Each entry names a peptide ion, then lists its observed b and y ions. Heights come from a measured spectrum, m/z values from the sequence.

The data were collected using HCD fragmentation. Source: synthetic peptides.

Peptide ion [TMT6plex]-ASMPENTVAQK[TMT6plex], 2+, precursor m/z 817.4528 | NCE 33
301.207: 39% [b1]
376.276: 51% [y1]
388.239: 65% [b2]
504.334: 35% [y2]
519.280: 100% [b3]
558.317: 7% [y8++]
575.371: 64% [y3]
674.440: 15% [y4]
745.375: 11% [b5]
775.488: 12% [y5]
859.418: 9% [b6]
889.530: 15% [y6]
960.466: 21% [b7]
1059.534: 18% [b8]
1115.626: 79% [y8]
1130.571: 13% [b9]
1246.666: 8% [y9]
1258.630: 14% [b10]
1333.698: 22% [y10]

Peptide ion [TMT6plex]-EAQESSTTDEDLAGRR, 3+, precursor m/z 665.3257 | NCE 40
175.119: 56% [y1]
194.624: 4% [y3++]
230.143: 9% [y4++]
286.685: 100% [y5++]
331.220: 15% [y2]
344.198: 17% [y6++]
359.213: 30% [b1]
388.242: 5% [y3]
408.720: 45% [y7++]
430.250: 36% [b2]
459.279: 9% [y4]
466.233: 3% [y8++]
516.757: 4% [y9++]
558.308: 57% [b3]
567.281: 4% [y10++]
572.363: 15% [y5]
610.797: 3% [y11++]
654.313: 7% [y12++]
687.351: 56% [b4]
774.383: 35% [b5]
816.432: 13% [y7]
818.382: 13% [y15++]
861.415: 19% [b6]
910.429: 7% [b15++]
931.459: 4% [y8]
962.463: 7% [b7]
1032.507: 4% [y9]
1063.510: 3% [b8]
1178.537: 16% [b9]
1307.580: 4% [b10]
1422.607: 9% [b11]

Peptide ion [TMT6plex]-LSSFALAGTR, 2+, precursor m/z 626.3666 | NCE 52
175.119: 100% [y1]
276.167: 13% [y2]
333.188: 13% [y3]
343.254: 52% [b1]
404.225: 12% [y4]
430.286: 37% [b2]
517.309: 76% [y5]
588.346: 4% [y6]
664.387: 50% [b4]
735.424: 31% [b5]
822.447: 2% [y8]
848.508: 2% [b6]
909.479: 3% [y9]

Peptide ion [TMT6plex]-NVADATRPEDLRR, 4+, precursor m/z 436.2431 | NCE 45
166.114: 5% [y2++]
175.119: 84% [y1]
222.656: 100% [y3++]
280.169: 2% [y4++]
331.220: 3% [y2]
344.213: 85% [b1]
393.217: 7% [y6++]
443.282: 34% [b2]
479.269: 2% [b7++]
514.319: 9% [b3]
527.796: 2% [b8++]
592.317: 1% [b9++]
629.346: 33% [b4]
649.831: 1% [b10++]
650.342: 1% [y11++]
700.383: 5% [b5]
801.430: 3% [b6]